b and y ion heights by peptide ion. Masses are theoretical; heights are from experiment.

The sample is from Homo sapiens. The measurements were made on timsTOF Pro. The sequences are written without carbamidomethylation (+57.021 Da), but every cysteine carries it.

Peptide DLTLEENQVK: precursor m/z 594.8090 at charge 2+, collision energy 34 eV
488.28;100 "y4"
617.33;89 "y5"
330.17;88 "b3"
746.37;80 "y6"
943.44;77 "b8"
960.50;66 "y8"
859.45;55 "y7"

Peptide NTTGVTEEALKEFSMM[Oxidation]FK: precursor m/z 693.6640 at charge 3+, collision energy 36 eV
803.88;100 "y13^2"
932.45;66 "y16^2"
754.37;62 "b14^2"
881.92;58 "y15^2"
935.40;47 "y7"
806.36;32 "y6"
1176.58;29 "y9"
1063.50;29 "y8"

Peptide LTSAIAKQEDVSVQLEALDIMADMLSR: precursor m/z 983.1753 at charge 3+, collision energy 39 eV
262.15;100 "y2"
735.89;93 "b14^2"
739.37;72 "y13^2"
792.44;70 "b15^2"
621.30;67 "y5"
803.40;65 "y14^2"
671.86;58 "b13^2"
1343.69;56 "b25^2"
557.33;56 "b6"
486.29;53 "b5"
373.21;52 "b4"
892.48;48 "b17^2"
1287.15;44 "b24^2"
942.53;42 "b9"
1164.11;42 "b22^2"
1231.62;42 "y22^2"
692.34;40 "y6"
1051.49;40 "y9"
936.46;37 "y8"
1235.61;36 "y11"
1243.65;36 "b12"
1605.80;31 "y14"
823.38;29 "y7"
1156.62;27 "b11"
1164.58;26 "y10"
1057.55;24 "b10"
856.96;17 "b16^2"
506.28;15 "y4"
622.33;12 "b12^2"
1364.65;8 "y12"

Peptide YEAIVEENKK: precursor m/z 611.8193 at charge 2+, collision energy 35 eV
746.40;100 "y6"
364.15;93 "b3"
647.34;90 "y5"
930.53;61 "y8"
859.49;58 "y7"
275.21;53 "y2"

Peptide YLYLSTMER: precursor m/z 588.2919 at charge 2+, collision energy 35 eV
736.37;100 "y6"
623.28;77 "y5"
277.15;65 "b2"
899.43;58 "y7"
536.25;47 "y4"
435.20;35 "y3"
1012.51;28 "y8"

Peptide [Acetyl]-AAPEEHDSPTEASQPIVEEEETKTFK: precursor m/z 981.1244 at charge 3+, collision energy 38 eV
639.27;100 "b12^2"
725.38;80 "y12^2"
395.23;59 "y3"
1133.04;54 "y20^2"
1277.53;54 "b12"
1011.50;41 "y8"
879.35;35 "b8"
882.46;31 "y7"
1140.54;13 "y9"
746.81;6 "b14^2"

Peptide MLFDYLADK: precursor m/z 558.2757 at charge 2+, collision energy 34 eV
446.26;100 "y4"
609.32;88 "y5"
333.18;67 "y3"
871.42;48 "y7"
984.50;45 "y8"
724.35;38 "y6"

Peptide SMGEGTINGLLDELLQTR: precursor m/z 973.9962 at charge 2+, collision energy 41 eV
676.30;100 "b7"
517.31;75 "y4"
276.17;74 "y2"
630.39;71 "y5"
405.14;56 "b4"
462.17;56 "b5"
1100.63;56 "y9"
759.44;53 "y6"
1188.56;50 "b12"
1073.53;46 "b11"
874.46;46 "y7"
404.23;41 "y3"
1157.65;34 "y10"
987.55;32 "y8"
1271.70;31 "y11"
1542.85;27 "y14"
563.21;22 "b6"
790.34;18 "b8"
960.45;17 "b10"
1485.83;15 "y13"

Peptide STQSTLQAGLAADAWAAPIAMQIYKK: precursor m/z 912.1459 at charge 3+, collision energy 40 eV
959.52;100 "y18^2"
1209.65;93 "y23^2"
546.32;76 "y9^2"
931.01;74 "y17^2"
810.45;65 "y6"
817.41;65 "b8"
874.46;61 "y16^2"
995.03;53 "y19^2"
874.43;50 "b9"
1058.55;44 "b11"
881.49;43 "y7"
1091.63;31 "y9"
1162.67;26 "y10"
1233.70;20 "y11"

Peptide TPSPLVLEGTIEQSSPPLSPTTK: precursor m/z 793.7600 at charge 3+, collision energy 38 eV
420.74;100 "y8^2"
840.48;94 "y8"
927.51;81 "y9"
708.43;69 "b7"
894.49;68 "b9"
533.29;60 "y5"
743.43;55 "y7"
995.54;55 "b10"
595.34;49 "b6"
496.28;47 "b5"
646.38;46 "y6"
837.47;43 "b8"
446.26;42 "y4"
892.97;39 "y17^2"
1237.67;37 "b12"
1142.61;35 "y11"
1014.55;33 "y10"
1365.73;29 "b13"
1108.62;26 "b11"

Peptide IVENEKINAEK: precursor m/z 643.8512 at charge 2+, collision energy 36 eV
461.24;100 "y4"
585.29;78 "b5"
342.20;63 "b3"
702.41;63 "y6"
574.32;56 "y5"
826.47;47 "b7"
713.38;42 "b6"
940.51;41 "b8"
1140.59;41 "b10"
1173.61;38 "y10"
945.50;36 "y8"
1011.55;30 "b9"
1074.54;30 "y9"

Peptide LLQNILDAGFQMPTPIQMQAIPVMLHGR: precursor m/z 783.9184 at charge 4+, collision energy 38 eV
405.23;100 "y7^2"
922.53;96 "y8"
369.20;87 "y3"
894.98;77 "y16^2"
690.87;73 "y12^2"
497.29;69 "y9^2"
1024.53;65 "y18^2"
993.57;53 "y9"
960.50;48 "y17^2"
810.47;46 "b7"
809.45;42 "y7"
795.93;38 "y14^2"
712.39;37 "y6"
1344.70;8 "b12"